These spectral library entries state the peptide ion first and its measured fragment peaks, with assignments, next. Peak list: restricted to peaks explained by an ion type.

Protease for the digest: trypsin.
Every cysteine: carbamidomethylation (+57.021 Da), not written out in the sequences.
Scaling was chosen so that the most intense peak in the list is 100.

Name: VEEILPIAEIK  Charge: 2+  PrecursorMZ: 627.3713
102.055=26 = imm(E)
129.102=11 = y(1)-H2O+
130.086=4 = y(1)-NH3+
147.113=12 = y(1)+
183.149=17 = internal LP-CO
199.180=2 = internal IL-CO
201.087=2 = internal AE
201.123=89 = a(2)+
211.144=12 = internal LP
215.139=15 = internal EI-CO
227.175=2 = internal IL
229.118=94 = b(2)+
231.097=2 = internal EE-CO
241.080=8 = internal EE-H2O
243.134=12 = internal EI
259.092=20 = internal EE
260.197=12 = y(2)+
282.181=14 = internal PIA
314.170=6 = internal IAE
338.209=2 = internal EIL-H2O
354.166=9 = internal EEI-H2O
356.218=2 = internal EIL
358.160=58 = b(3)+
371.228=7 = y(3)-H2O+
372.178=14 = internal EEI
389.239=6 = y(3)+
411.224=38 = internal PIAE
443.249=8 = y(4)-NH3+
460.275=19 = y(4)+
471.244=13 = b(4)+
485.259=2 = internal EEIL
573.360=4 = y(5)+
670.413=100 = y(6)+
783.498=39 = y(7)+
896.583=16 = y(8)+
1007.617=3 = y(9)-H2O+
1025.620=27 = y(9)+
1154.661=2 = y(10)+
Probability correct: 0.99

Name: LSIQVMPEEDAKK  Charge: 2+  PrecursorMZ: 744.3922
104.053=2 = imm(M)
129.102=25 = y(1)-H2O+
130.086=3 = y(1)-NH3+
147.113=12 = y(1)+
173.129=28 = a(2)+
183.113=13 = b(2)-H2O+
200.139=18 = internal AK
201.124=37 = b(2)+
227.101=3 = internal PE
228.134=12 = internal QV
242.150=46 = internal IQ
257.196=3 = y(2)-H2O+
275.207=4 = y(2)+
296.197=26 = b(3)-H2O+
311.171=3 = internal SIQ-H2O
314.208=7 = b(3)+
329.182=29 = internal SIQ
341.217=13 = internal IQV
346.245=12 = y(3)+
356.146=4 = internal PEE
359.174=2 = internal QVM
414.269=2 = a(4)+
424.252=2 = b(4)-H2O+
428.250=11 = internal SIQV
442.268=14 = b(4)+
461.270=3 = y(4)+
471.171=10 = internal PEED
472.261=2 = internal IQVM
513.344=3 = a(5)+
541.335=4 = b(5)+
542.211=15 = internal PEEDA
590.313=9 = y(5)+
670.305=15 = internal PEEDAK
816.409=100 = y(7)+
929.437=4 = y(8)-H2O+
947.451=65 = y(8)+
1046.520=56 = y(9)+
1157.559=18 = y(10)-NH3+
Probability correct: 0.99

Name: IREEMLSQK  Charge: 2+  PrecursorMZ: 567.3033
84.044=18 = imm(E-H2O)
84.081=57 = imm(K-NH3)
86.097=99 = imm(L/I)
101.071=32 = imm(Q)
129.102=100 = y(1)-H2O+
130.086=44 = y(1)-NH3+
147.113=96 = y(1)+
253.165=10 = b(2)-NH3+
257.160=21 = y(2)-H2O+
258.146=35 = y(2)-NH3+
275.171=8 = y(2)+
362.200=22 = y(3)+
430.216=6 = b(7)++
528.276=27 = b(4)+
558.297=16 = precursor-H2O++
558.790=37 = precursor-NH3++
659.318=42 = b(5)+
744.406=30 = a(6)+
772.403=47 = b(6)+
841.416=24 = b(7)-H2O+
859.440=40 = b(7)+
959.496=10 = a(8)+
987.495=32 = b(8)+
Probability correct: 0.99

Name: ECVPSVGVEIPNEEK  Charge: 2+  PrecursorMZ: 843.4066
129.102=3 = y(1)-H2O+
130.086=1 = y(1)-NH3+
147.112=2 = y(1)+
157.097=8 = internal VG
167.081=8 = internal PS-H2O
185.092=7 = internal PS
212.103=2 = internal PN
258.144=2 = y(2)-H2O+
262.085=4 = a(2)+
266.151=15 = internal VPS-H2O
272.070=36 = b(2)-H2O+
276.154=3 = y(2)+
284.161=8 = internal VPS
290.080=66 = b(2)+
341.145=4 = internal PNE
341.183=4 = internal PSVG
371.138=10 = b(3)-H2O+
389.149=15 = b(3)+
440.248=2 = internal PSVGV
470.187=8 = internal PNEE
569.293=16 = internal PSVGVE
598.287=3 = y(5)-H2O+
599.266=4 = y(5)-NH3+
616.293=100 = y(5)+
729.375=18 = y(6)+
858.417=15 = y(7)+
957.487=7 = y(8)+
1014.512=39 = y(9)+
1200.618=7 = y(11)+
1297.659=66 = y(12)+
Probability correct: 0.99